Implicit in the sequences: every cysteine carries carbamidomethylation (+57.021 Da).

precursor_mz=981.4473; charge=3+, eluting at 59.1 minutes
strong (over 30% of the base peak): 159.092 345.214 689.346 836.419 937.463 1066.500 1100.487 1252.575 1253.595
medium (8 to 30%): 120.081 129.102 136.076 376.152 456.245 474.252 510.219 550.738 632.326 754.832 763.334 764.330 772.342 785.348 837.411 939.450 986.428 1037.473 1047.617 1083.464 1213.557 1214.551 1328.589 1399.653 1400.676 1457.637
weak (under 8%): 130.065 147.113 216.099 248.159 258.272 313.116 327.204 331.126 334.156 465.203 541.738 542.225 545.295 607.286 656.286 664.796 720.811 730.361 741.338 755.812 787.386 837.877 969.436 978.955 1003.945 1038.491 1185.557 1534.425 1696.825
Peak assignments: Imm-F at 120.08, y1-H2O at 129.10, y1 at 147.11, Imm-W at 159.09, QS internal at 216.10, y2 at 248.16, DQS-H2O internal at 313.12, y3-H2O at 327.20, DQS internal at 331.13, FW internal at 334.16, y3 at 345.21, y4-H2O at 456.25, y4 at 474.25, b10-H2O 2+ at 541.74, b10-NH3 2+ at 542.23, y5 at 545.30, b10 2+ at 550.74, b11 2+ at 607.29, y6 at 632.33, b12-NH3 2+ at 656.29, b12 2+ at 664.80, y7 at 689.35, b14-H2O 2+ at 763.33, b14 2+ at 772.34, b7 at 785.35, y8 at 836.42, y9 at 937.46, y17 2+ at 978.96, b9 at 986.43, y10 at 1066.50, b10-NH3 at 1083.46, b10 at 1100.49, a11 at 1185.56, b11 at 1213.56, y11 at 1252.58, b12 at 1328.59, y12 at 1399.65
Possible identities:
#1 SGLDHFQNSNIDQSFWETFGSAEPTK (99%)
Molecular formula: C130H184N34O45 | Backbone bonds with an ion: 17 of 25 | Source protein: ADP-ribosylation factor GTPase-activating protein 1 (ARFGAP1, Q8N6T3) | Protein positions: 314-339 | Species: Homo sapiens

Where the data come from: Source species: Homo sapiens. Peptides were fragmented with HCD.